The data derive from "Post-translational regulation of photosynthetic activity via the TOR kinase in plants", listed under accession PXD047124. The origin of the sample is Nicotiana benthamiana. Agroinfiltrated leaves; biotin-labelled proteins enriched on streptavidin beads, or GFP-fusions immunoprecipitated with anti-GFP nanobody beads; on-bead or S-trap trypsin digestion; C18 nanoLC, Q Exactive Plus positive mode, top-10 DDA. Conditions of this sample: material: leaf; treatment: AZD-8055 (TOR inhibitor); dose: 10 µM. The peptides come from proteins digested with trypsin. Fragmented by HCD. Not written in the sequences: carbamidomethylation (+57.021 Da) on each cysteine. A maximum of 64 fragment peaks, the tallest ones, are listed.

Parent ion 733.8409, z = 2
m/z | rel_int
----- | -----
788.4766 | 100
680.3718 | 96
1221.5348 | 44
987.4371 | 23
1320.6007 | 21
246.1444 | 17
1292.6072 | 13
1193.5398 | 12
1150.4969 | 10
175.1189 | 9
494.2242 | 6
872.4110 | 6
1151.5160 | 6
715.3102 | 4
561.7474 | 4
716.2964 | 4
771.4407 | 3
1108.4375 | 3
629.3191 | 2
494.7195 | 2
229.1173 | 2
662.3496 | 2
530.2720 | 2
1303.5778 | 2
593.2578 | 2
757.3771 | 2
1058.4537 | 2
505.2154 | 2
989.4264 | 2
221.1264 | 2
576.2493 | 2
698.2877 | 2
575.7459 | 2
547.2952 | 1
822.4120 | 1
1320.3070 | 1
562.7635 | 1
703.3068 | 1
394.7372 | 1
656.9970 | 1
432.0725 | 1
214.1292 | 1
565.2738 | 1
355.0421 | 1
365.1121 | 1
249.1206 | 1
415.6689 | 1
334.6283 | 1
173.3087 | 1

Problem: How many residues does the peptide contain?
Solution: Residues: 12.

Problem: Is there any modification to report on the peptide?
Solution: None.

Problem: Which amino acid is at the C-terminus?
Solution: Glutamine, Q.

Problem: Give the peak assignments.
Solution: 1221.5348 [b10], 987.4371 [b8], 1320.6007 [b11], 246.1444 [y2], 1292.6072 [a11], 1193.5398 [a10], 1150.4969 [b9], 494.2242 [b8++], 872.4110 [b7], 629.3191 [b5], 229.1173 [y2-NH3], 1303.5778 [b11-NH3], 757.3771 [b6], 576.2493 [b9++ isotope], 575.7459 [b9++]

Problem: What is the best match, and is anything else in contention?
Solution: ITREEQDDYAVQ, probability 99%

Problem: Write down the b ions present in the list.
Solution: b5, b6, b7, b8, b9, b10 and b11.

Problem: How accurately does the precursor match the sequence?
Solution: Calculated m/z 733.8415 implies an error of -0.9 ppm.

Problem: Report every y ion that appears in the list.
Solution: y2.